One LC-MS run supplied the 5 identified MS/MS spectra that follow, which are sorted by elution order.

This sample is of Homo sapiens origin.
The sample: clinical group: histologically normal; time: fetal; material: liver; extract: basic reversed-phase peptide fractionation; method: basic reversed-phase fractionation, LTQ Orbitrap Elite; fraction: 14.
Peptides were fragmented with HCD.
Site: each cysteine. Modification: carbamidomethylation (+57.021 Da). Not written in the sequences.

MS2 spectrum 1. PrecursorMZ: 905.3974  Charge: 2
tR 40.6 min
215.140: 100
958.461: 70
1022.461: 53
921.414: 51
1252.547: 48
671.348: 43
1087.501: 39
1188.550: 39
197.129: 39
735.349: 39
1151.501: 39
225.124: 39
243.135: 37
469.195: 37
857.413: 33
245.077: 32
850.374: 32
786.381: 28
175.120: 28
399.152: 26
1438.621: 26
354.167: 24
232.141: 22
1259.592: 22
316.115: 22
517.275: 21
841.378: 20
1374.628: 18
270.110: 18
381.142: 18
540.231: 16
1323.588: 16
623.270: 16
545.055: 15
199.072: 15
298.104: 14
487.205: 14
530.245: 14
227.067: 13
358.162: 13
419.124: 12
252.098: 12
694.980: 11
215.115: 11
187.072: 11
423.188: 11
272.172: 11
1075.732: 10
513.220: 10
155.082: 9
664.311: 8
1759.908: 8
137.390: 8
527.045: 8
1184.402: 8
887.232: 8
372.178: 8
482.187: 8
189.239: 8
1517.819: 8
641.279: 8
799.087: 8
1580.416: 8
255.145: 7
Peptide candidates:
- ELEDATETADAM(ox)NREV (confidence 99%)
Bond coverage: 11 of 15
Explained peaks: int(DA) (187.072), a2 (215.140), b2-18 (225.124), int(ED-18) (227.067), b2 (243.135), int(ED) (245.077), int(EDA-18) (298.104), int(EDA) (316.115), b3-18 (354.167), int(LED) (358.162), b3 (372.178), b4-18 (469.195), b4 (487.205), y4 (517.275), b5-18 (540.231), b6-18 (641.279), y5 (664.311), y6-64 (671.348), y6 (735.349), y7-64 (786.381), y7 (850.374), y8-64 (857.413), y8 (921.414), y9-64 (958.461), y9 (1022.461), y10-64 (1087.501), y10 (1151.501), y11-64 (1188.550), y11 (1252.547), y12-64 (1259.592), y12 (1323.588), y13 (1438.621)

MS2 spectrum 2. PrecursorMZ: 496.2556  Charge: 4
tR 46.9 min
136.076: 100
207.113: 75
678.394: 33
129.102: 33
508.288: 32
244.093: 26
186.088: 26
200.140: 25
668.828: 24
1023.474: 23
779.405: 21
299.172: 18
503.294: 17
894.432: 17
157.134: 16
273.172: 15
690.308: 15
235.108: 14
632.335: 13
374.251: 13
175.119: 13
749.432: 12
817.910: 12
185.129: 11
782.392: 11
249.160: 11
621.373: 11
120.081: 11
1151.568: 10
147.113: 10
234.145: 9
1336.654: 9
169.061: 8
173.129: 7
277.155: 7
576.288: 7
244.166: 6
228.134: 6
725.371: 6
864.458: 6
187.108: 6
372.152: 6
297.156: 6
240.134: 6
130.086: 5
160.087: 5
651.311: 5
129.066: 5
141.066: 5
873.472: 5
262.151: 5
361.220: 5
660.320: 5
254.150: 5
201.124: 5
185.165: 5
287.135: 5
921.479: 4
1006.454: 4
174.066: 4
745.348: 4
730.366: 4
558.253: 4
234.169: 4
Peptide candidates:
- AYLANIGQKEDFEEARK (confidence 99%)
Bond coverage: 13 of 16
Explained peaks: imm(F) (120.081), y1-18 (129.102), y1-17 (130.086), imm(Y) (136.076), y1 (147.113), int(LA-28) (157.134), int(LA) (185.129), int(AN) (186.088), int(NI-28) (200.140), a2 (207.113), int(NI) (228.134), b2 (235.108), int(YL-28) (249.160), int(YL) (277.155), int(LAN) (299.172), y3 (374.251), y4 (503.294), y9^2+ (576.288), y5 (632.335), y11-17^2+ (660.320), y11^2+ (668.828), y12^2+ (725.371), y6 (779.405), y13^2+ (782.392), y14^2+ (817.910), y7 (894.432), y8-17 (1006.454), y8 (1023.474), y9 (1151.568), y11 (1336.654)
Probably mixed in: AGDAGIFVSR, 2+, precursor 496.76. Ions: b2 (129.066), y1 (175.119), b3 (244.093), y2 (262.151), y3 (361.220), b5 (372.152), y4 (508.288), y5 (621.373), y6 (678.394), y7 (749.432), y8 (864.458), y9 (921.479)

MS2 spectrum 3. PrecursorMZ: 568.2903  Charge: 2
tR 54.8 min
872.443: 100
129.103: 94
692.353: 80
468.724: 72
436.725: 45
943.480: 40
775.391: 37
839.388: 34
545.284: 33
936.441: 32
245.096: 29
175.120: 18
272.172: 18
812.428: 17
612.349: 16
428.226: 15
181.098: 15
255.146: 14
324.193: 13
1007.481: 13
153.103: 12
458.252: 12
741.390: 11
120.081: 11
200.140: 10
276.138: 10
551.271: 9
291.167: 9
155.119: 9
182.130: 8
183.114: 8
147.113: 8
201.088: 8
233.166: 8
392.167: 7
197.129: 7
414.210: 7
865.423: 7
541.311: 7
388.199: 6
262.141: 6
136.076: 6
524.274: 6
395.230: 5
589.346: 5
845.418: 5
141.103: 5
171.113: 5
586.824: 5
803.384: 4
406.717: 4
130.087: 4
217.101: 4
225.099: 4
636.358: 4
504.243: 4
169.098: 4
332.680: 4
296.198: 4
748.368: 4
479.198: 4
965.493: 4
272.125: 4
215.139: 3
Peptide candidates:
- KAPM(ox)FSWPR (confidence 99%)
Bond coverage: 8 of 8
Explained peaks: imm(F) (120.081), y1 (175.120), b2-18 (182.130), b2-17 (183.114), b2 (200.140), y2-17 (255.146), y2 (272.172), int(PM(ox)F) (392.167), y7-64^2+ (436.725), y3 (458.252), y7^2+ (468.724), int(PM(ox)FS) (479.198), y8^2+ (504.243), y4 (545.284), y5 (692.353), y6-64 (775.391), y6 (839.388), y7-64 (872.443), y7 (936.441), y8-64 (943.480), y8 (1007.481)

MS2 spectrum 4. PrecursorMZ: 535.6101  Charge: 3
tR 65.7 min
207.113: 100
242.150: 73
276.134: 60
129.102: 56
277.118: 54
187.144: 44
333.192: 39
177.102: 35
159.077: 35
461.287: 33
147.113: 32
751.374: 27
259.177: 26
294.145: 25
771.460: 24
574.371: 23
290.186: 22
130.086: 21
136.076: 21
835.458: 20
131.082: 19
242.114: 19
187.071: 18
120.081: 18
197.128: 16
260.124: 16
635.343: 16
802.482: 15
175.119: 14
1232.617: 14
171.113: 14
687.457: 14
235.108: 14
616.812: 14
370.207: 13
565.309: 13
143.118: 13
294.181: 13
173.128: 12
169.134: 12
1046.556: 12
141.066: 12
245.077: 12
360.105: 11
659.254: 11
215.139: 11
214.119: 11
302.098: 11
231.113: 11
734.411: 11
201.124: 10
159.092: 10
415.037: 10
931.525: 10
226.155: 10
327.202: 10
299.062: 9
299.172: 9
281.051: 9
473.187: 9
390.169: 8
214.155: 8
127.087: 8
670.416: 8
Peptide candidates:
- TGTIGEDEDLIKWK (confidence 99%)
Bond coverage: 11 of 13
Explained peaks: y1-18 (129.102), y1-17 (130.086), a2 (131.082), b2-18 (141.066), y1 (147.113), b2 (159.077), imm(W) (159.092), b3-18 (242.114), b3 (260.124), int(GED) (302.098), y2 (333.192), int(DED) (360.105), y3 (461.287), int(DEDL) (473.187), y4 (574.371), y10^2+ (616.812), y5 (687.457), y6 (802.482), y7 (931.525), y8 (1046.556), y10 (1232.617)

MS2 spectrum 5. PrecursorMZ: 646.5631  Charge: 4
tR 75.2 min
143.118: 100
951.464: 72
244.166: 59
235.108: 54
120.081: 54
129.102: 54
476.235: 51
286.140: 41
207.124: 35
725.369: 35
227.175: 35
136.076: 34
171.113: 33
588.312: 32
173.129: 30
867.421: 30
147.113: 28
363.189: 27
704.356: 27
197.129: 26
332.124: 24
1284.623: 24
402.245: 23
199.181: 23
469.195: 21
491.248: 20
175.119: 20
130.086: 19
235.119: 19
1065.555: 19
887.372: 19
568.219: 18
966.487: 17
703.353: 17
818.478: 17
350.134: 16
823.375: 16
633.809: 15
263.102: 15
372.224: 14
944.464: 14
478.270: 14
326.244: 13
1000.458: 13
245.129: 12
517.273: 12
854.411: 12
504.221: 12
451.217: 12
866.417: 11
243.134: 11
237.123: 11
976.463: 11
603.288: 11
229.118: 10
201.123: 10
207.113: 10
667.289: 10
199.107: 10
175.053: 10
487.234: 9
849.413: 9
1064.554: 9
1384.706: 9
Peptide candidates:
- GLDFSLPGM(ox)EHVYGIPEHADNLR (confidence 99%)
Bond coverage: 11 of 22
Explained peaks: imm(F) (120.081), imm(Y) (136.076), a2 (143.118), b2 (171.113), y1 (175.119), b3 (286.140), int(DFS-18) (332.124), int(DFS) (350.134), y6^2+ (363.189), y3 (402.245), y8^2+ (476.235), y4 (517.273), int(PGM(ox)EH) (568.219), y5 (588.312), y11-18^2+ (633.809), int(PGM(ox)EHV) (667.289), y6 (725.369), y7 (854.411), y8 (951.464), y9 (1064.554), y11 (1284.623)